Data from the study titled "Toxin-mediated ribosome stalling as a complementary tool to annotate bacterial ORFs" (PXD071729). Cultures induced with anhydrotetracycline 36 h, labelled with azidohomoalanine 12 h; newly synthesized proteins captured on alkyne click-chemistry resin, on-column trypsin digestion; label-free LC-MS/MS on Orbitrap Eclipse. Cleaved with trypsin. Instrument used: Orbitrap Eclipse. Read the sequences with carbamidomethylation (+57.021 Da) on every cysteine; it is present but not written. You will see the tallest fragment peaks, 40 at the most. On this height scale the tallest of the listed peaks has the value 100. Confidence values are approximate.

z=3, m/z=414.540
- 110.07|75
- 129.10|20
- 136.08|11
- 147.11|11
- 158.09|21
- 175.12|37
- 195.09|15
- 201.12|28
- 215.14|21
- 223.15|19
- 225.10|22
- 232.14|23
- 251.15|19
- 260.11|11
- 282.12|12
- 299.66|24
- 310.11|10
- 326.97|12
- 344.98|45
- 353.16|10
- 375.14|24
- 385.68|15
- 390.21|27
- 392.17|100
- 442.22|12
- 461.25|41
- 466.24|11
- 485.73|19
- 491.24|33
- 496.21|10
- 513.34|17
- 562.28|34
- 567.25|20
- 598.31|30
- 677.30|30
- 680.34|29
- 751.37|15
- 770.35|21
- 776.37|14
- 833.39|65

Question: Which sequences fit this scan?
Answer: LASHGVDAVCGR [0.99]

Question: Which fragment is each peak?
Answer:
110.07 → imm H
158.09 → y1-NH3
175.12 → y1
195.09 → internal HG
225.10 → internal SH
232.14 → y2
282.12 → internal SHG
353.16 → internal ASHG
375.14 → y3-NH3
392.17 → y3
466.24 → b5
485.73 → y9^2
491.24 → y4
562.28 → y5
677.30 → y6
680.34 → b7
751.37 → b8
776.37 → y7
833.39 → y8
Likely interfering peptide: LEDIGDHATGGR [z=3] - y4 390.21, y5 461.25, y6 598.31, y8 770.35